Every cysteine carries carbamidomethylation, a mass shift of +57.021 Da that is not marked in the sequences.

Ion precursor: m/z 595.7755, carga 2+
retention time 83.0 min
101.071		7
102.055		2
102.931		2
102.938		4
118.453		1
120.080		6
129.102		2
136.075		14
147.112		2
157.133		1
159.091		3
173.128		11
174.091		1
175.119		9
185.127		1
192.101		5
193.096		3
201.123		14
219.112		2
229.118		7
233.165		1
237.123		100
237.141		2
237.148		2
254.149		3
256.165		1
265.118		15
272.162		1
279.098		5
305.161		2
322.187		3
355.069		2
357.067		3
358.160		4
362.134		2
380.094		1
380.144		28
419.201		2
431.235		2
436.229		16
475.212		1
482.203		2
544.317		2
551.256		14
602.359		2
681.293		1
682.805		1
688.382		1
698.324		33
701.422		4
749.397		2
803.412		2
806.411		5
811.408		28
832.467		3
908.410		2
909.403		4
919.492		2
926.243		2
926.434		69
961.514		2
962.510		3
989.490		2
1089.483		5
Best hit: TYDLFDNFR (high)
Formula: C55H75N13O17
Calculated monoisotopic mass: 1189.5404 Da
Cleavages seen: 7 of 8
Protein: Sucrose synthase (MARPO_0122s0057, A0A2R6W9W3)
Protein's organism: Marchantia polymorpha
Order not shown by the fragments: T1-Y2
Explained peaks:
101.071		7 ?
102.055		2 ?
102.931		2 ?
102.938		4 ?
118.453		1 ?
120.080		6 Imm-F
129.102		2 ?
136.075		14 Imm-Y
147.112		2 ?
157.133		1 ?
159.091		3 ?
173.128		11 ?
174.091		1 ?
175.119		9 y(1)
185.127		1 ?
192.101		5 ?
193.096		3 ?
201.123		14 DL-CO internal
219.112		2 ?
229.118		7 DL internal
233.165		1 ?
237.123		100 a(2)
237.141		2 ?
237.148		2 ?
254.149		3 ?
256.165		1 ?
265.118		15 b(2)
272.162		1 ?
279.098		5 YD internal
305.161		2 y(2)-NH3
322.187		3 y(2)
355.069		2 ?
357.067		3 ?
358.160		4 ?
362.134		2 b(3)-H2O
380.094		1 ?
380.144		28 b(3)
419.201		2 y(3)-NH3
431.235		2 ?
436.229		16 y(3)
475.212		1 ?
482.203		2 ?
544.317		2 ?
551.256		14 y(4)
602.359		2 ?
681.293		1 y(5)-NH3
682.805		1 ?
688.382		1 ?
698.324		33 y(5)
701.422		4 ?
749.397		2 ?
803.412		2 ?
806.411		5 ?
811.408		28 y(6)
832.467		3 ?
908.410		2 ?
909.403		4 y(7)-NH3
919.492		2 ?
926.243		2 ?
926.434		69 y(7)
961.514		2 ?
962.510		3 ?
989.490		2 ?
1089.483		5 ?

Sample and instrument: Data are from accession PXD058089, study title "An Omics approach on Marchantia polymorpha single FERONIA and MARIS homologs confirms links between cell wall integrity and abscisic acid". The material is from Marchantia polymorpha. The digestion used trypsin. The mass spectrometer used was Q Exactive Plus, with HCD as the fragmentation method.